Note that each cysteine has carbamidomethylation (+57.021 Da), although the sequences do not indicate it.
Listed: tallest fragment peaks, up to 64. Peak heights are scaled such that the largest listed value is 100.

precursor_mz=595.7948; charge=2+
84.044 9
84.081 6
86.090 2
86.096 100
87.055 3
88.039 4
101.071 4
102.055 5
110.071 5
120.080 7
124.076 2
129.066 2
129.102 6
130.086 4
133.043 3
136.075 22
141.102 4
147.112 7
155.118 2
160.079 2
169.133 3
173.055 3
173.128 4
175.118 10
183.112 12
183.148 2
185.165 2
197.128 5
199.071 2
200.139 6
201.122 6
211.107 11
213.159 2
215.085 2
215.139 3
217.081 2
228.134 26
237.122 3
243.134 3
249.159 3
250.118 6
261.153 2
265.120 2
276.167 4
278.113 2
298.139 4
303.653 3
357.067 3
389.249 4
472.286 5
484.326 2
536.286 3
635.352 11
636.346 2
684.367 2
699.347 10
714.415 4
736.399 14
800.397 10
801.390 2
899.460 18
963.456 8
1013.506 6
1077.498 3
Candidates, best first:
- INYTYM(ox)LTR (prob. 0.99)
Formula: C53H83N13O16S
Precursor error: -4.3 ppm
Share of listed intensity explained: 67%
Bond coverage: 8 of 8
From protein: NF-kappa-B-repressing factor (NKRF, O15226)
Protein positions: 197-205
Residues whose order the peaks leave open: none
Matched peaks:
86.096 immonium L/I
87.055 immonium N
136.075 immonium Y
175.118 y1
197.128 LT-H2O internal
200.139 a2
211.107 b2-NH3
215.139 LT internal
228.134 b2
237.122 YT-CO internal
250.118 NY-CO internal
265.120 YT internal
276.167 y2
278.113 NY internal
389.249 y3
472.286 y4-CH4SO
536.286 y4
635.352 y5-CH4SO
699.347 y5
736.399 y6-CH4SO
800.397 y6
899.460 y7-CH4SO
963.456 y7
1013.506 y8-CH4SO
1077.498 y8

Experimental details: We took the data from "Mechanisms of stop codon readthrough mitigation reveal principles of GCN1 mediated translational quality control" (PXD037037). Species listed for the study: Caenorhabditis elegans and Homo sapiens. The digest was prepared with trypsin. Recorded with HCD fragmentation (instrument: Q Exactive HF).